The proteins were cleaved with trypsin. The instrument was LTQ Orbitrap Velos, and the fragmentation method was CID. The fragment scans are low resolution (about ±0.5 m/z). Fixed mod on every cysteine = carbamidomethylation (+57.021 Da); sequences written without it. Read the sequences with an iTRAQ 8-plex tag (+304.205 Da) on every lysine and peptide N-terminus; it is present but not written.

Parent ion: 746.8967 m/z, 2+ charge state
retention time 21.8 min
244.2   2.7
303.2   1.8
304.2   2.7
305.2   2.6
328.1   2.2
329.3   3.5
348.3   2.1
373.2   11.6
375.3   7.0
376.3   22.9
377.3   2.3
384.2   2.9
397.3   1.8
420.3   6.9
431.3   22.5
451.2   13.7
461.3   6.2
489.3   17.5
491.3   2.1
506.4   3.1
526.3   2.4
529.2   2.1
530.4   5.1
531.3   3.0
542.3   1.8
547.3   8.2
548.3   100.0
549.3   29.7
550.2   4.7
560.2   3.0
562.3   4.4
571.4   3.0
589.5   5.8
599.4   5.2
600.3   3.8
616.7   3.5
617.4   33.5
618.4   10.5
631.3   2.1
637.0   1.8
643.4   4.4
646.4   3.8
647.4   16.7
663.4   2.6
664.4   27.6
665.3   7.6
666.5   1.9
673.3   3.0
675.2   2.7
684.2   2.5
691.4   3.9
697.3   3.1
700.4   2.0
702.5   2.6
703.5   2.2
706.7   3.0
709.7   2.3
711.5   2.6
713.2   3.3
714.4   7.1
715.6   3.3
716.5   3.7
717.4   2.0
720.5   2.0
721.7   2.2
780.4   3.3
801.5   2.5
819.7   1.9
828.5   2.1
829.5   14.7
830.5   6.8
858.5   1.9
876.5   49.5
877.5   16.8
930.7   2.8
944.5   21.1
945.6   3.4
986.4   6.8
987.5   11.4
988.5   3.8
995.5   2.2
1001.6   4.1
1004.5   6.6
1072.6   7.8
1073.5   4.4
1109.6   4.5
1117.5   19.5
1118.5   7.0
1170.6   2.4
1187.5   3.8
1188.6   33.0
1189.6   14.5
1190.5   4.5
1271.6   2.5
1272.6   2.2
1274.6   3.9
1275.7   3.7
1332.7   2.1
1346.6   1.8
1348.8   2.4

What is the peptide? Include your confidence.
ALQPDDSTVSR (prob. 99%)

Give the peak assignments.
549.3 = y5 | 664.4 = y6 | 876.5 = y8 | 1004.5 = y9 | 1117.5 = y10 | 376.3 = b1 | 489.3 = b2 | 617.4 = b3 | 714.4 = b4 | 829.5 = b5 | 944.5 = b6 | 244.2 = y2-H2O | 986.4 = y9-H2O | 987.5 = y9-NH3 | 599.4 = b3-H2O | 348.3 = a1 | 461.3 = a2 | 801.5 = a5 | 377.3 = b1 iso1 | 550.2 = y5 iso1 | 618.4 = b3 iso1 | 665.3 = y6 iso1 | 715.6 = b4 iso1 | 830.5 = b5 iso1 | 877.5 = y8 iso1 | 945.6 = b6 iso1 | 988.5 = y9-NH3 iso1 | 1118.5 = y10 iso1

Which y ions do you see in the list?
y5, y6, y8, y9 and y10.